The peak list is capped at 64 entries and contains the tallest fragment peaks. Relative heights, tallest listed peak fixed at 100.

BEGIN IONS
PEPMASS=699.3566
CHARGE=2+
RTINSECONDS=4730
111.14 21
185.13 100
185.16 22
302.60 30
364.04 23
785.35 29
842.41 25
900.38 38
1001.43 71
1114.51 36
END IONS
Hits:
1) LAVLTDNEFYGR (prob. 0.90)
Precursor error: -0.0 ppm
Intensity explained: 69%
Bond coverage: 5 of 11
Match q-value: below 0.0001
Residues whose order the peaks leave open: L1-A2, N7-R12
Fragment matches: 785.35 y6; 900.38 y7; 1001.43 y8; 1114.51 y9; 185.13 b2

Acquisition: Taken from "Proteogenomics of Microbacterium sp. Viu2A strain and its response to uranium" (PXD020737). This one is from Microbacterium sp. Experimental condition: strain: Viu2A. Digest: trypsin. Mass spectrometer used: Q Exactive HF.